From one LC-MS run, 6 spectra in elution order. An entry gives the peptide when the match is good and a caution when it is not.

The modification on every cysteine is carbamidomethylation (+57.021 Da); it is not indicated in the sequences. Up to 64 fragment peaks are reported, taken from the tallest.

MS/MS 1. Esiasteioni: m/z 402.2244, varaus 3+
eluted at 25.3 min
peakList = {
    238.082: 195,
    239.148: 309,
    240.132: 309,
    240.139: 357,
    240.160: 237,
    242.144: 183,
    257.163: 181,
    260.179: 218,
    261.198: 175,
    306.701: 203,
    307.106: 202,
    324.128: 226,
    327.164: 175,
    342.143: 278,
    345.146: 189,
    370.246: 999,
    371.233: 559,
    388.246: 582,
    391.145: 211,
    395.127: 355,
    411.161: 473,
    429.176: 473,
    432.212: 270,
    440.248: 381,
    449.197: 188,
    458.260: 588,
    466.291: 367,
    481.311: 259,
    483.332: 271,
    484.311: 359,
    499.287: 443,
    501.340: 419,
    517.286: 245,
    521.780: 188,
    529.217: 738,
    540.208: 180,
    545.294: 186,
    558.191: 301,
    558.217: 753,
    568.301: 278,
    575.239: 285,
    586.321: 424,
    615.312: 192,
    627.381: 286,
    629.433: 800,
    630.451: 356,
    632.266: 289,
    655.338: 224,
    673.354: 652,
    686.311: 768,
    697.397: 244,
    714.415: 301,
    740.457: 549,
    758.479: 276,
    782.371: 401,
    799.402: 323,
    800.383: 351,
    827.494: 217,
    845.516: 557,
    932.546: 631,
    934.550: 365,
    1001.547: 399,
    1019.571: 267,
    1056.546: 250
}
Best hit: none found
Measured neutral mass: 1203.651 Da

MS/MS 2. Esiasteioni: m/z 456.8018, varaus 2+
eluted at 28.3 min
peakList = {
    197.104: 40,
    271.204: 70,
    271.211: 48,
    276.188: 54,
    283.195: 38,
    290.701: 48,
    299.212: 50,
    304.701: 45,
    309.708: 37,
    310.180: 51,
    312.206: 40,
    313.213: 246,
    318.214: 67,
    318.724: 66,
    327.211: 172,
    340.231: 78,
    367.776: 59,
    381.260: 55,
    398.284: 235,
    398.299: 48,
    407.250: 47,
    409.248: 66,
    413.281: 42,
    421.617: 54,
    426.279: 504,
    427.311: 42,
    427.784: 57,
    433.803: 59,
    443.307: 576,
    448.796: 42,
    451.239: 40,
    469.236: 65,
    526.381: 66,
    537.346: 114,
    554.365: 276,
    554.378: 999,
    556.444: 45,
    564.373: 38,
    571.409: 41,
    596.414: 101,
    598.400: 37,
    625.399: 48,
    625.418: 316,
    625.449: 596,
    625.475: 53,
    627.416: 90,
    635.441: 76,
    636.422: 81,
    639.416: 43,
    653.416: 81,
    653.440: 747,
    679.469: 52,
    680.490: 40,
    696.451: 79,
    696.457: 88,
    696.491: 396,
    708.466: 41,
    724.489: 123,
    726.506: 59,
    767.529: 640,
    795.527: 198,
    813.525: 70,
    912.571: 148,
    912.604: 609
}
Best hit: no reliable match
Measured neutral mass: 911.589 Da

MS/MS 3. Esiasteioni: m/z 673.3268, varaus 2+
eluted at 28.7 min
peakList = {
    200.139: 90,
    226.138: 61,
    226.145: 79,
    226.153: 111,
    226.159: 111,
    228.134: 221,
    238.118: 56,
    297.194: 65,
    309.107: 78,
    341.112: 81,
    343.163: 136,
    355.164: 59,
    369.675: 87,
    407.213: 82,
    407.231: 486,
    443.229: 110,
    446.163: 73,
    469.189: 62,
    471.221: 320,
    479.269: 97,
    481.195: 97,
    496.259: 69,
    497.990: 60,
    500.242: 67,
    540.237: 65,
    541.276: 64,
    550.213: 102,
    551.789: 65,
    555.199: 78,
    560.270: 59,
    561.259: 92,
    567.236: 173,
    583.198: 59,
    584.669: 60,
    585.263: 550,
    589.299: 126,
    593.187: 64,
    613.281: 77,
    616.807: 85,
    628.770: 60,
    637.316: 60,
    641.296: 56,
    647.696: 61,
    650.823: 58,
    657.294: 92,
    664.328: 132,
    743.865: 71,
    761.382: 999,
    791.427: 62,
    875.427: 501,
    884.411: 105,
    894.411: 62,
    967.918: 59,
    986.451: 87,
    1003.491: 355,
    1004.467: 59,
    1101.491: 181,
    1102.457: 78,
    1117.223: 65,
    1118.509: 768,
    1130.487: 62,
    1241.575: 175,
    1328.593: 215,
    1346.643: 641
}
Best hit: NLDQNGNNTRSL
Match probability: 90%
Molecular formula: C52H88N20O22 | Calculated mass: 1344.6382 Da | Precursor mass error: +0.6 ppm | Measured neutral mass: 1344.639 Da | Residues the ladder does not order: N1-L2, G6-L12
Identified fragments: 200.139: a2 | 228.134: b2 | 343.163: b3 | 471.221: b4 | 585.263: b5 | 664.328: parent-H2O++ | 761.382: y7 | 875.427: y8 | 986.451: y9-NH3 | 1003.491: y9 | 1101.491: y10-NH3 | 1118.509: y10

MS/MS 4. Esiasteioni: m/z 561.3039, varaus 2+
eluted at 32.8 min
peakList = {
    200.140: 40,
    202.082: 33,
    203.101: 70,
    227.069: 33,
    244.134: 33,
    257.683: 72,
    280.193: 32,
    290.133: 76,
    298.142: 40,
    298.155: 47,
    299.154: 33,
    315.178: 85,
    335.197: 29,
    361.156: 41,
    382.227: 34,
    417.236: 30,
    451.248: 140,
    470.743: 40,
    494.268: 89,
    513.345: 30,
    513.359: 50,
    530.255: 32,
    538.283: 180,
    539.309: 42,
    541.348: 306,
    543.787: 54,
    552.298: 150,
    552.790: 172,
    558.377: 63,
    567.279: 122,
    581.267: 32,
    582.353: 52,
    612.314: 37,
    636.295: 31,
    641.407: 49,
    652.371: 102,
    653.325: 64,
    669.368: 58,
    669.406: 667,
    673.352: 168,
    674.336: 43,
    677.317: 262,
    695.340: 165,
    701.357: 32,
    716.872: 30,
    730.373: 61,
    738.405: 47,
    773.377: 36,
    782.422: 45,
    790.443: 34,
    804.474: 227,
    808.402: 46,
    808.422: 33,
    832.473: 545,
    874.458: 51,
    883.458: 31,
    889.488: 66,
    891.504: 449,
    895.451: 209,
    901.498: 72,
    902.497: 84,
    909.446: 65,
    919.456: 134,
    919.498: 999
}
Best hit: no confident match
Measured neutral mass: 1120.593 Da

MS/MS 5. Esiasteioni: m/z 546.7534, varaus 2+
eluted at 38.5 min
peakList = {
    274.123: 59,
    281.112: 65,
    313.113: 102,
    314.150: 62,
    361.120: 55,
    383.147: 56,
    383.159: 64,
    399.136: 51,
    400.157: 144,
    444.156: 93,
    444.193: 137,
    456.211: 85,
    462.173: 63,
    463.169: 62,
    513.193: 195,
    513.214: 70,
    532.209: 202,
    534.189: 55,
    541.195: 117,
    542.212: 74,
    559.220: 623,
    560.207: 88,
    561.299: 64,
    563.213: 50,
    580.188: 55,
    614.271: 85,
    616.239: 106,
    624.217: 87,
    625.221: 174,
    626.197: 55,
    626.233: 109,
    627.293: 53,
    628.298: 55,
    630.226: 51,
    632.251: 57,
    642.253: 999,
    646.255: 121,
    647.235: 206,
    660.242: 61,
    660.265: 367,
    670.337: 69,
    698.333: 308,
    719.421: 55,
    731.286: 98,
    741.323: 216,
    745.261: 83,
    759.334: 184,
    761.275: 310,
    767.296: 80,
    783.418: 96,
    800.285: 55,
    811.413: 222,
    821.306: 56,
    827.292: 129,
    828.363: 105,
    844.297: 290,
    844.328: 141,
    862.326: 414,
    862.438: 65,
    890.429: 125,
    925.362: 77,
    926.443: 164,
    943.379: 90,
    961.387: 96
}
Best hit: SDPTMNDTVL
Match probability: 90%
Molecular formula: C44H73N11O19S | Calculated mass: 1091.4805 Da | Precursor mass error: +10.8 ppm | Measured neutral mass: 1091.492 Da | Residues the ladder does not order: S1-D2, P3-M5
Identified fragments: 383.159: b4-H2O | 532.209: b5 | 561.299: y5 | 646.255: b6 | 761.275: b7 | 844.328: b8-H2O | 862.326: b8 | 890.429: y8 | 943.379: b9-H2O | 961.387: b9

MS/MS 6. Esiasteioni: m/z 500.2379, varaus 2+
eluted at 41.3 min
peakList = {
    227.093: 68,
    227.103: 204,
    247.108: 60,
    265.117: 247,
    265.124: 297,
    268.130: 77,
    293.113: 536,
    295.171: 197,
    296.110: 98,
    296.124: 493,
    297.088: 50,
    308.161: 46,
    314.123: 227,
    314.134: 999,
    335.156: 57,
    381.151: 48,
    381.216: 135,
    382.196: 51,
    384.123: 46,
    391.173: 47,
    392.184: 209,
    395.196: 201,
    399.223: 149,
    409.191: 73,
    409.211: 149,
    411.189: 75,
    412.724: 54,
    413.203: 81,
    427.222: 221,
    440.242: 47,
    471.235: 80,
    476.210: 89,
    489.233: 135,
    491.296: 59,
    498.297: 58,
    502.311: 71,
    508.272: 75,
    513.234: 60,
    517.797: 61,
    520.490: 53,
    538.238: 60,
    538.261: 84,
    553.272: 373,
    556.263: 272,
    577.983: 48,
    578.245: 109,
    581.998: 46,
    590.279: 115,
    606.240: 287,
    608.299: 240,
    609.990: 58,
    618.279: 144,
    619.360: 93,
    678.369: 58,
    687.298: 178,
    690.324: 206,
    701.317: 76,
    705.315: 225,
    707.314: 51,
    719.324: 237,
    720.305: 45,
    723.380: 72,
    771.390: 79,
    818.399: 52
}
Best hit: EYVPETVY
Match probability: 90%
Molecular formula: C47H66N8O16 | Calculated mass: 998.4597 Da | Precursor mass error: +1.6 ppm | Measured neutral mass: 998.461 Da | Residues the ladder does not order: E1-Y2
Identified fragments: 265.117: a2 | 293.113: b2 | 382.196: y3 | 392.184: b3 | 427.222: internal-VPET | 489.233: b4 | 590.279: y5-H2O | 608.299: y5 | 618.279: b5 | 701.317: b6-H2O | 719.324: b6 | 818.399: b7

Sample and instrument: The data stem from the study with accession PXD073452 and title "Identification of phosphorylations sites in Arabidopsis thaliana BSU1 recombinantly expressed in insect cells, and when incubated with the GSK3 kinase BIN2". The sample was obtained from Arabidopsis thaliana. The digest was prepared with chymotrypsin.